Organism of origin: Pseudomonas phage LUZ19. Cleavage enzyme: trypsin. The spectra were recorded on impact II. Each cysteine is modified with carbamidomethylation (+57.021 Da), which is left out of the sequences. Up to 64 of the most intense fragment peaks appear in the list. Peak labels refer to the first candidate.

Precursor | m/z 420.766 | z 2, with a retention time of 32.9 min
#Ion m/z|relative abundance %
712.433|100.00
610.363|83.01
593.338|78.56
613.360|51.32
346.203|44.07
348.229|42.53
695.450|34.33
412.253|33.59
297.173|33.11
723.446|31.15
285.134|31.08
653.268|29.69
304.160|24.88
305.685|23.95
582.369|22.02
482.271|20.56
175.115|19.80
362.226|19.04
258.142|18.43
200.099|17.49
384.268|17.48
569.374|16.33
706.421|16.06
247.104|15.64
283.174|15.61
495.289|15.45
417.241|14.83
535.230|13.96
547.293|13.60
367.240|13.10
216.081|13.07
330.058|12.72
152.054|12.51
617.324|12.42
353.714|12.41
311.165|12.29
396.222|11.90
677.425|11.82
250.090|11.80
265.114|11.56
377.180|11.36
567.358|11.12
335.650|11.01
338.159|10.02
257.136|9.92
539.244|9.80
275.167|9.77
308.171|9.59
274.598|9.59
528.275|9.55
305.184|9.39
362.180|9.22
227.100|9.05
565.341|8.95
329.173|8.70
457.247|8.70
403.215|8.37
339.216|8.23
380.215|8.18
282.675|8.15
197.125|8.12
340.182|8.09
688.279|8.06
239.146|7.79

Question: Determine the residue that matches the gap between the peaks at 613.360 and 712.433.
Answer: A gap of 99.073 fits valine (V), residue mass 99.068.

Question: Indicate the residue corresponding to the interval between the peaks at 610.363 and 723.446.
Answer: A gap of 113.083 fits leucine or isoleucine (L/I), residue mass 113.084.

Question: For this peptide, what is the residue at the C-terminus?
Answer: Valine, written V.

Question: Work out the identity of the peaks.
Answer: {"internal PE": 227.100, "b5-NH3 2+": 297.173, "b5 2+": 305.685, "internal PEL": 340.182, "b6-NH3 2+": 353.714, "b6 2+": 362.226, "b3-NH3": 367.240, "b3": 384.268, "parent-NH3 2+": 412.253, "internal VRPE": 482.271, "a5": 582.369, "b5-NH3": 593.338, "b5": 610.363, "y5": 613.360, "a6": 695.450, "b6-NH3": 706.421, "y6": 712.433, "b6": 723.446}

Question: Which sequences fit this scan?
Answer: KVRPELV, 98%

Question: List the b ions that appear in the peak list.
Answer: b3, b5 and b6.

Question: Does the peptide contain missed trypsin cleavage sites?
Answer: The number of missed sites is 1: after K1.

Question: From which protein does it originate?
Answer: Phage particle protein (gp48, A9J7E5), residues 56 to 62.